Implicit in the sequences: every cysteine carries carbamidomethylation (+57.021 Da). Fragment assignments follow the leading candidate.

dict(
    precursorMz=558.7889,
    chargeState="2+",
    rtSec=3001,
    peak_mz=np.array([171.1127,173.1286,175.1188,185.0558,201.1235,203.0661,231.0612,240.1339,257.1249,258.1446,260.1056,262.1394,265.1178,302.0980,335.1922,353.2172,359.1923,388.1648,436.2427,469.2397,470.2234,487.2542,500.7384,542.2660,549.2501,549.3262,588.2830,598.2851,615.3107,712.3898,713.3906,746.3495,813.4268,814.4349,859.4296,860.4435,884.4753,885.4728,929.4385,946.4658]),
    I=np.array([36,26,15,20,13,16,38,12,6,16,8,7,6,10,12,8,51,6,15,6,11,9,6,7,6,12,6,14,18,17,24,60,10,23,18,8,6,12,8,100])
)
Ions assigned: 262.1394 = y2, 359.1923 = y3, 487.2542 = y4, 615.3107 = y5, 746.3495 = y6, 859.4296 = y7, 946.4658 = y8, 171.1127 = b2, 258.1446 = b3, 469.2397 = y4-18, 470.2234 = y4-17, 598.2851 = y5-17, 929.4385 = y8-17, 240.1339 = b3-18, 353.2172 = b4-18, 173.1286 = internal-SL-28, 201.1235 = internal-SL, 257.1249 = internal-QQ, 260.1056 = internal-MQ, 388.1648 = internal-MQQ
Hits:
* AVSLMQQPDK (prob. 99%)
Cleavages seen: 7 of 9
Taxon: Aquifex aeolicus
Precursor neutral mass: 1115.563 Da
Likely interfering peptide: DDATYLTSTK (2+), giving 231.0612 = b2, 302.0980 = b3, 335.1922 = y3, 436.2427 = y4, 549.3262 = y5, 712.3898 = y6, 884.4753 = y8

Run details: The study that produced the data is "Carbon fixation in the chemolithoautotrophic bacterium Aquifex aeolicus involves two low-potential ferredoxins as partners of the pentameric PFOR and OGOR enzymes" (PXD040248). The material is from Aquifex aeolicus. Experimental condition: strain: VF5; material: cells; medium: SME mineral medium with thiosulfate under H2/CO2; time: late exponential phase; extract: total protein extract (5% SDS), S-Trap digestion. The proteins had been digested by trypsin. The spectra come from Q Exactive, and fragmentation was by HCD.